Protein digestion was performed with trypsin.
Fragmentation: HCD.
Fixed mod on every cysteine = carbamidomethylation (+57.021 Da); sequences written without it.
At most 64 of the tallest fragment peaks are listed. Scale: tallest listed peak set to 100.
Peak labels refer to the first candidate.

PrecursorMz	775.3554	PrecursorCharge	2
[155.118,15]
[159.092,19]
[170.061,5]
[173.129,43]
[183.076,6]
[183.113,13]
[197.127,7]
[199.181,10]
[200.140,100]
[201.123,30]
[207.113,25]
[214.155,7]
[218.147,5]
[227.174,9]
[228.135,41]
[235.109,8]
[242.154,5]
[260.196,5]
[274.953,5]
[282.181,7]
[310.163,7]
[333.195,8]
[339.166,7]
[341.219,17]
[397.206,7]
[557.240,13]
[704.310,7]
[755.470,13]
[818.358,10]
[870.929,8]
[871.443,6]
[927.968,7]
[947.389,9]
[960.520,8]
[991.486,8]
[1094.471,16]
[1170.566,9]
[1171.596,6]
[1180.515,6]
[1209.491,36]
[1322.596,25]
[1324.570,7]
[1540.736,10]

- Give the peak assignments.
  y3 397.206; y4 557.240; y5 704.310; y6 818.358; y7 947.389; y8 1094.471; y9 1209.491; y10 1322.596; b2 228.135; b3 341.219; a2 200.140; int. LL-CO 199.181; int. LL 227.174

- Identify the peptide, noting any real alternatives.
  - NLLDFENFCSYK | 99%

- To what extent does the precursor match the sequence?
  The error is +2.8 ppm, given a calculated m/z of 775.3532.

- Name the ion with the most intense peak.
  The m/z 200.140 peak is a2, meaning the first 2 residues (NL), charge 1+, minus CO.

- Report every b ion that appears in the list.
  b2 and b3.